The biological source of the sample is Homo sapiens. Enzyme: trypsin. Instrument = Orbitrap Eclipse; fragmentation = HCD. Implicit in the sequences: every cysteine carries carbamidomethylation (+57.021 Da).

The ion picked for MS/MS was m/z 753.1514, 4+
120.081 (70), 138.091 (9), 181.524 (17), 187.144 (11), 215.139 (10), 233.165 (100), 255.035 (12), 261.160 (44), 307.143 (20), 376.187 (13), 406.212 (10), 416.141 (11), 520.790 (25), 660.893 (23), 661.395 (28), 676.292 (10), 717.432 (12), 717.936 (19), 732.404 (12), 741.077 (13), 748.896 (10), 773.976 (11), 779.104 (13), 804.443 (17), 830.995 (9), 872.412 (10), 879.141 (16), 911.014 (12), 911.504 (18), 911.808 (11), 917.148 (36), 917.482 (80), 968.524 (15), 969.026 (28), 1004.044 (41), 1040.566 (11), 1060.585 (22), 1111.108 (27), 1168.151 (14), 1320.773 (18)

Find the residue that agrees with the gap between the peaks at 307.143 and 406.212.
Observed difference: 99.069. Matching residue: valine (V). Residue mass: 99.068.

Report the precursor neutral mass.
3008.576 Da, found by subtracting 1.00728 from the m/z and multiplying the difference by 4.

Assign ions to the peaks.
233.165 → a2
917.482 → y24+++ M+1
120.081 → imm. F
261.160 → b2
1004.044 → y17++
917.148 → y24+++
661.395 → y11++ M+1
969.026 → y16++ M+1
1111.108 → y19++
660.893 → y11++
1060.585 → y18++
307.143 → y2
717.936 → y12++ M+1
1320.773 → y11
968.524 → y16++
741.077 → y19+++
376.187 → b3
717.432 → y12++
911.014 → y15++
732.404 → y6
187.144 → LT-CO internal
773.976 → y13++
416.141 → DGNE internal
676.292 → b6
215.139 → LT internal
872.412 → b8-H2O
748.896 → precursor-NH3++++
406.212 → y3
830.995 → y14++

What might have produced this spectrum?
{"FLDGNELTLADCNLLPKLHIVQVVCK": "near certain, 99%"}